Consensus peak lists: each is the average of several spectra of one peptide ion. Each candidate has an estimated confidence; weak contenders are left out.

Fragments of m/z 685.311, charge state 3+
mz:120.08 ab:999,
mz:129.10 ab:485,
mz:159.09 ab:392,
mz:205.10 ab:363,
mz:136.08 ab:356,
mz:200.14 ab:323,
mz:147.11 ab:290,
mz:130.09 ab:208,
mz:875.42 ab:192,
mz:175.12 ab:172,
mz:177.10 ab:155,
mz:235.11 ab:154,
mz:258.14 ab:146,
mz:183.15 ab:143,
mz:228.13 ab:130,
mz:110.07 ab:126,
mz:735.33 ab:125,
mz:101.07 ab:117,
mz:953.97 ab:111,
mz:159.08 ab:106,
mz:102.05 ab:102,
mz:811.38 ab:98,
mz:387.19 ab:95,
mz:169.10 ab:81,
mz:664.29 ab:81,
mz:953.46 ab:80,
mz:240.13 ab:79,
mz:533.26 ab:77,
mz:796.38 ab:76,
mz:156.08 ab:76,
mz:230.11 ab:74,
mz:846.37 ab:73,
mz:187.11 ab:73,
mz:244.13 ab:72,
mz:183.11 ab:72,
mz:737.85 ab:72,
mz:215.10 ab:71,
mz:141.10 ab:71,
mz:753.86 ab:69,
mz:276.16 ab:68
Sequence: NIADYDAELWQAMEQEK, very likely, 90%
Mods: none
Elemental formula: C89H132N22O32S
Intensity explained: 46%
Protein match: Serine hydroxymethyltransferase (glyA, P0A825)
Residues: 7-23
Order taken from the database: N1-I2, A3-Q11, E14-Q15
What each peak is:
- imm Q, 101.07
- imm E, 102.05
- y1-H2O, 129.10
- y1-NH3, 130.09
- imm Y, 136.08
- y1, 147.11
- imm W, 159.09
- a2, 200.14
- b2, 228.13
- y2-H2O, 258.14
- y2, 276.16
- y3-NH3, 387.19
- y4, 533.26
- y5, 664.29
- y6, 735.33
- y7-NH3, 846.37

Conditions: The sample under study is from Escherichia coli. Fragmentation was done with HCD.